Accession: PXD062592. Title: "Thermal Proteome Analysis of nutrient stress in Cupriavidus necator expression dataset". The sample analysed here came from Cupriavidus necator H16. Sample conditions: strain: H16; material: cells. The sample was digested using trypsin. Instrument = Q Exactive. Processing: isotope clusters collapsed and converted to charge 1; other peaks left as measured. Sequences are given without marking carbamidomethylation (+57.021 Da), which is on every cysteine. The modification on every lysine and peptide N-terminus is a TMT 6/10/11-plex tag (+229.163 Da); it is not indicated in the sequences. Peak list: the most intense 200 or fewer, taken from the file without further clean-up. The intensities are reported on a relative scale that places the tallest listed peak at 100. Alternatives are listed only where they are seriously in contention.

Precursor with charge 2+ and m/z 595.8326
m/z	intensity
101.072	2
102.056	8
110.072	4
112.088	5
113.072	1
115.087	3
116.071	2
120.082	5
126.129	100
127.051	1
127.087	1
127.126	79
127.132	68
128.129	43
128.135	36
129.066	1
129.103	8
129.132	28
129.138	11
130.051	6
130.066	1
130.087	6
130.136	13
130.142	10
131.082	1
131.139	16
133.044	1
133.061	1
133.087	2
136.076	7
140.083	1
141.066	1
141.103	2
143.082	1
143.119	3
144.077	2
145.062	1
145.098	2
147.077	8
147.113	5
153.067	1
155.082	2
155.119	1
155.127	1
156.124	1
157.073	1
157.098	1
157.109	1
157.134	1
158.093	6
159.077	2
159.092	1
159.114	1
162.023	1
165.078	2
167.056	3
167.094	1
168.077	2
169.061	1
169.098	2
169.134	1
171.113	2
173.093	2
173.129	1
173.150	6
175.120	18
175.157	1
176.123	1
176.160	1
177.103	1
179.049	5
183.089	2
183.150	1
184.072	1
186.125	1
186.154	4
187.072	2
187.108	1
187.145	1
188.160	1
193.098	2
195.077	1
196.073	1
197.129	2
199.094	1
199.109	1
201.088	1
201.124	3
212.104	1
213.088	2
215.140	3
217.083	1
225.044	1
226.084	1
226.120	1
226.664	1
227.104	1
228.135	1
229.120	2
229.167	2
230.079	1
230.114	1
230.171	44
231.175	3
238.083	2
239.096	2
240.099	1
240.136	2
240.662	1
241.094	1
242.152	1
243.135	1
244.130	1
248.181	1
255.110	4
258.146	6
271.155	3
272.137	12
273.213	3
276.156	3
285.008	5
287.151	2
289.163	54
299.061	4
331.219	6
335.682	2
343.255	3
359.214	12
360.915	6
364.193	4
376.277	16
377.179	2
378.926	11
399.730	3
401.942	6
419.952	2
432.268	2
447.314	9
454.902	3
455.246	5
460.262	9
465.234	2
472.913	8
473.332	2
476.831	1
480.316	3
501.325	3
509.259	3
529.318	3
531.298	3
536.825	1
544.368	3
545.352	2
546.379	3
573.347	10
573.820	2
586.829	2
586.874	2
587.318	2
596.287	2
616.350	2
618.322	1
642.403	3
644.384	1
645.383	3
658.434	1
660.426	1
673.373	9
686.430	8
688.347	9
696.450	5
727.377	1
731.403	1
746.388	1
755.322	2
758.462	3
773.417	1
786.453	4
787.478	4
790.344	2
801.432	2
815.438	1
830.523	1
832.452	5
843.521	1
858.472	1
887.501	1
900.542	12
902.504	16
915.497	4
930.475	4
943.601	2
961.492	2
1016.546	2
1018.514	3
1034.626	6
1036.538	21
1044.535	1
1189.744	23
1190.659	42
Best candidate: ETLLTDNR, probability 99%
Mods: only the fixed ones
Backbone bonds with an ion: 7 of 7
Taxon: Cupriavidus necator
Neutral mass: 1189.651 Da
Termini: one end was not made by the enzyme
Interpreted peaks:
y1 175.12
y2 289.16
y5 618.32
y6 731.40
y7 832.45
b1 359.21
b2 460.26
b3 573.35
b4 686.43
b5 787.48
b6 902.50
b7 1016.55
y1-H2O 157.11
y1-NH3 158.09
y2-H2O 271.16
y2-NH3 272.14
a1 331.22
a2 432.27
a3 545.35
a4 658.43
precursor-H2O^2 586.83
precursor-NH3^2 587.32
precursor 1190.66
Imm-E 102.06
Imm-R-NH3 112.09
whole tag 230.17
reporter ion 126.13
reporter ion 127.13
reporter ion 127.13
reporter ion 128.13
reporter ion 128.14
reporter ion 129.13
reporter ion 129.14
reporter ion 130.14
reporter ion 130.14
reporter ion 131.14
y1 M+1 176.12
whole tag M+1 231.18